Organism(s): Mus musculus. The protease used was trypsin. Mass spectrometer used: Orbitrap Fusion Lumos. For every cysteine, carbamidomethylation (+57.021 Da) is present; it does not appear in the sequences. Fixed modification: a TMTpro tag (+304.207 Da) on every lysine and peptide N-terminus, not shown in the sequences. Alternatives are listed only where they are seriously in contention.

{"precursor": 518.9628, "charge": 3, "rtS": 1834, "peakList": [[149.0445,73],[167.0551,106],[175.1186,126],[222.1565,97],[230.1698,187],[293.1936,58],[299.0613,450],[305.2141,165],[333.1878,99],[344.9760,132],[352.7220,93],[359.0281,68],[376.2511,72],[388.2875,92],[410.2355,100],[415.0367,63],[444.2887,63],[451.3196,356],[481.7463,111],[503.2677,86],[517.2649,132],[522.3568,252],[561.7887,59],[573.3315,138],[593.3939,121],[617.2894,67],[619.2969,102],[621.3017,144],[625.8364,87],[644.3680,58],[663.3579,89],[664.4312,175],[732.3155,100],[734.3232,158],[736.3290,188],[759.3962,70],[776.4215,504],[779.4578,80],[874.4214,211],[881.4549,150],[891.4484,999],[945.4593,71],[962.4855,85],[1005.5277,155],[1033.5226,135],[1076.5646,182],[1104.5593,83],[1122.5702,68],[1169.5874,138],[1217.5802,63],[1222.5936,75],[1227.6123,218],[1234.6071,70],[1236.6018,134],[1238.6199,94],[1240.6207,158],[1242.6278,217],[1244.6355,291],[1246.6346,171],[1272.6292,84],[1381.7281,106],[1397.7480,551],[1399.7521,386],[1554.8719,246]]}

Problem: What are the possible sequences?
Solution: READDAAAK
Confidence: secure
Alternatives: none in contention

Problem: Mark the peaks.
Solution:
451.3196 y1
522.3568 y2
593.3939 y3
664.4312 y4
779.4578 y5
776.4215 b4
891.4484 b5
962.4855 b6
481.7463 b6^2
1033.5226 b7
517.2649 b7^2
1104.5593 b8
573.3315 b2-NH3
644.3680 b3-NH3
759.3962 b4-NH3
874.4214 b5-NH3
945.4593 b6-NH3
1005.5277 a7
1076.5646 a8
1554.8719 prec
305.2141 intact tag

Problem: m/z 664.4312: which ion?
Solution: That peak, m/z 664.4312, is y4: the last 4 residues (AAAK), charge 1+.

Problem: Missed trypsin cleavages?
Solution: 1 missed, following R1.